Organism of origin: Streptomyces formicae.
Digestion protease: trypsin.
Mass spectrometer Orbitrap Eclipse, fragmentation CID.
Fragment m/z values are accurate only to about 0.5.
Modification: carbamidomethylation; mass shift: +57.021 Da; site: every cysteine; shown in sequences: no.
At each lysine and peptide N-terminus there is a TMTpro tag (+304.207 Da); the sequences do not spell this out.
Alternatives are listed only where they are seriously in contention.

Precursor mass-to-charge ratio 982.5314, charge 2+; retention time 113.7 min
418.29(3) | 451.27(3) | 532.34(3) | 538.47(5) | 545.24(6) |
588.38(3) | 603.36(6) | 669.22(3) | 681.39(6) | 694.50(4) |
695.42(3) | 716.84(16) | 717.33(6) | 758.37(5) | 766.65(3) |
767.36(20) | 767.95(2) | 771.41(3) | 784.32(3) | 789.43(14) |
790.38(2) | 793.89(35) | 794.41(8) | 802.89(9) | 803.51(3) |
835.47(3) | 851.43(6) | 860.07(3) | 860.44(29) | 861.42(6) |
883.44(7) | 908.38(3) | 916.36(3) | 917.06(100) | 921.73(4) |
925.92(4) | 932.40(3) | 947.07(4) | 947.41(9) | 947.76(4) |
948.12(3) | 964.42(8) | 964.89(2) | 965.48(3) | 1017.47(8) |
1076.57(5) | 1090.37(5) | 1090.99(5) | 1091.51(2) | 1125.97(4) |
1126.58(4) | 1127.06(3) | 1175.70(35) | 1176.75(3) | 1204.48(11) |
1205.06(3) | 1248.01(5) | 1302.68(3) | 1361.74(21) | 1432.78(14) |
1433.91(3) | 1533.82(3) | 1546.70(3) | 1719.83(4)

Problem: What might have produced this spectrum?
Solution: ILETADEVWATADLL [99%]

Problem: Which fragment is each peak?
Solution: b1 418.29; y5 532.34; y6 603.36; y7-H2O 771.41; y7 789.43; y7 isotope 790.38; b6 947.41; y9 1017.47; b7 1076.57; b8 1175.70; b8 isotope 1176.75; b9 1361.74; b10 1432.78; b10 isotope 1433.91; b11 1533.82; y14 1546.70; b13 1719.83

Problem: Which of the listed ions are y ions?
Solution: y5, y6, y7, y9 and y14.

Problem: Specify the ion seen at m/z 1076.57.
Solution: At m/z 1076.57 the ion is b7, which denotes the first 7 residues (ILETADE), charge 1+.

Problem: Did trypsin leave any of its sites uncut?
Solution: Zero.

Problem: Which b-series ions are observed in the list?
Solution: b1, b6, b7, b8, b9, b10, b11 and b13.